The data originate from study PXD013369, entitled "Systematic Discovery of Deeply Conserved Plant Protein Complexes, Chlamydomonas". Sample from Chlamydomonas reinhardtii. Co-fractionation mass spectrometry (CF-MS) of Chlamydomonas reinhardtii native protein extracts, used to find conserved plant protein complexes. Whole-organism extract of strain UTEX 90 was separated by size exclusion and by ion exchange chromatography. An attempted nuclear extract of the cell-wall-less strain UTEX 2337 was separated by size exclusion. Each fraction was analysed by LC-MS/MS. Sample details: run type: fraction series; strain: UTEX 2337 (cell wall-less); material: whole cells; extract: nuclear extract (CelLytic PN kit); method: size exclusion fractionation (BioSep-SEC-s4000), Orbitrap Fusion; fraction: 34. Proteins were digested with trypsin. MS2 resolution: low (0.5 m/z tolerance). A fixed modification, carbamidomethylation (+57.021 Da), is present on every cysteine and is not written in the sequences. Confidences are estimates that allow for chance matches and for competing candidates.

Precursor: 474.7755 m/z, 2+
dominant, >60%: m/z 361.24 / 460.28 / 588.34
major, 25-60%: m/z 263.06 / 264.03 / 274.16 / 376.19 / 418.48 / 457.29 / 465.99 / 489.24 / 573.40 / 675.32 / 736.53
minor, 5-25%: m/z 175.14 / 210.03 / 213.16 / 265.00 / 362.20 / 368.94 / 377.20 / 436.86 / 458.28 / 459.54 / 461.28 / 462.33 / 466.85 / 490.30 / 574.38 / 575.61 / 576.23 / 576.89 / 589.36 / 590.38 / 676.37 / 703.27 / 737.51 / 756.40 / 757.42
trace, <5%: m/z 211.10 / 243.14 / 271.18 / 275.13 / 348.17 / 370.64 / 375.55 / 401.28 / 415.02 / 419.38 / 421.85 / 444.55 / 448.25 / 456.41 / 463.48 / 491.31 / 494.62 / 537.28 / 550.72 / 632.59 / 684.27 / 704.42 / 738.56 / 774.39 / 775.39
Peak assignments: y1 175.14 | b2 213.16 | y2 274.16 | a3 348.17 | y3 361.24 | y3 13C 362.20 | y6++ 368.94 | b3 376.19 | b3 13C 377.20 | y7++ 418.48 | y4 460.28 | y4 13C 461.28 | parent-H2O++ 465.99 | b4 489.24 | b4 13C 490.30 | y5 573.40 | y5 13C 574.38 | b5 588.34 | b5 13C 589.36 | b6 675.32 | b6 13C 676.37 | y6 736.53 | y6 13C 737.51 | b7-H2O 756.40 | b7-H2O 13C 757.42 | b7 774.39 | b7 13C 775.39
Peptide: (ac)-AVYLVSVR, 99%
Calculated mass: 947.5440 Da
Error: -8.0 ppm
Intensity explained: 73%
Bonds covered: 7 of 7
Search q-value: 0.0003
Protein: Endonuclease/exonuclease/phosphatase domain-containing protein (CHLRE_11g475900v5, A8JFP4)
Residues: 2-9
Organism: Chlamydomonas reinhardtii
Measured neutral mass: 947.536 Da
Stretches of unproven order: none